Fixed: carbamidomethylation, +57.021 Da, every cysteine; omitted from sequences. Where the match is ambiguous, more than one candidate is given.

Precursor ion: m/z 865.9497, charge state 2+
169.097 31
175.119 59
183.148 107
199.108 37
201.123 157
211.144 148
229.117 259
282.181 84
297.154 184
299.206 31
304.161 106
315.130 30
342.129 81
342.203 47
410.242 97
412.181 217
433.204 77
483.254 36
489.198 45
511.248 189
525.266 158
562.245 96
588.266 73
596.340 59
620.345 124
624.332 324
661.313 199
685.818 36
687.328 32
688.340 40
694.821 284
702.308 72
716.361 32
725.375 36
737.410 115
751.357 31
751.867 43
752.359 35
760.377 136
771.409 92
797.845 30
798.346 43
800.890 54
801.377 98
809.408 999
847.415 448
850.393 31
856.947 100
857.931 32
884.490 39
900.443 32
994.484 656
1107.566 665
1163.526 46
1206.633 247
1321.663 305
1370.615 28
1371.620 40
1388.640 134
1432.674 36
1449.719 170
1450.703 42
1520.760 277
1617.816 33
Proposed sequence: IPAQDVLFSVVEEER
ID confidence: high
Next best: none close
Formula: C77H123N19O26 | Share of listed intensity explained: 78% | Backbone bonds with an ion: 14 of 14 | Order not fixed by the main ion series: none
Peak assignments: 169.10 int PA | 175.12 y1 | 183.15 a2 | 201.12 int VE-28 | 211.14 b2 | 229.12 int VE | 282.18 b3 | 297.15 int PAQ | 304.16 y2 | 315.13 int AQD | 410.24 b4 | 412.18 int PAQD | 433.20 y3 | 511.25 int PAQDV | 525.27 b5 | 562.25 y4 | 596.34 a6 | 624.33 b6 | 661.31 y5 | 716.36 y12-18(2+) | 760.38 y6 | 800.89 y14-17(2+) | 809.41 y14(2+) | 847.42 y7 | 856.95 precursor-18(2+) | 884.49 b8 | 994.48 y8 | 1107.57 y9 | 1206.63 y10 | 1321.66 y11 | 1449.72 y12 | 1520.76 y13 | 1617.82 y14

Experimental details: Sample details: run type: standard. Fragmentation method: HCD. Origin: chemical peptide synthesis.